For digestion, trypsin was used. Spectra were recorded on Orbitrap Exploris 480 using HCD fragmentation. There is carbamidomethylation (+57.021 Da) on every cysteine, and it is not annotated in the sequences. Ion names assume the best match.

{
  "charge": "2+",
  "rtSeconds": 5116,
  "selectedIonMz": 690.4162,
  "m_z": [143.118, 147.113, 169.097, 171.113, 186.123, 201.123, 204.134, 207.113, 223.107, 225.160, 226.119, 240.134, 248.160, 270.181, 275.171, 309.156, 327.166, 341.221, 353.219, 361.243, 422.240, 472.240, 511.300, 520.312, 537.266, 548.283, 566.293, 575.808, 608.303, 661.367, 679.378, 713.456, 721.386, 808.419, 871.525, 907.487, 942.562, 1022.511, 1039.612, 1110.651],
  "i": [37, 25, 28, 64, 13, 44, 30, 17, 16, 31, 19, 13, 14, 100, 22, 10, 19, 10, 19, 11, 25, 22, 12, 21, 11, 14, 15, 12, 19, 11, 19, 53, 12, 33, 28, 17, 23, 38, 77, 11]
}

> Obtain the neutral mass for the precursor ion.
Take the m/z, subtract 1.00728, multiply what remains by 2, and you get 1378.818 Da.

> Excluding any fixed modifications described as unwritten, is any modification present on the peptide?
No modification to report.

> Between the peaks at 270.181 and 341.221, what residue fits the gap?
The gap equals 71.040 and corresponds to alanine (A), which has a residue mass of 71.037.

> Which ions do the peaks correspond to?
| m/z | ion |
|---|---|
| 270.181 | b3 |
| 1039.612 | y11 |
| 171.113 | b2 |
| 713.456 | y7 |
| 143.118 | a2 |
| 871.525 | y9 |
| 169.097 | int. AP |
| 147.113 | y1 |
| 942.562 | y10 |
| 520.312 | y11(2+) |
| 327.166 | int. PAGT |
| 353.219 | int. PAAI |
| 226.119 | int. PAG |
| 248.160 | y2 |
| 240.134 | int. APA |
| 511.300 | y11-H2O(2+) |
| 361.243 | y3 |
| 1110.651 | y12 |
| 341.221 | b4 |

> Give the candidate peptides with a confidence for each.
GLVAPAGTPAAIITK [very high]

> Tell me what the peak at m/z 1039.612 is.
Ion y11 is the peak at m/z 1039.612: the last 11 residues (PAGTPAAIITK), charge 1+.

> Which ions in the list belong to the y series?
y1, y2, y3, y7, y9, y10, y11 and y12.

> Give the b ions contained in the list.
b2, b3 and b4.

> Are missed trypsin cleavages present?
No, none.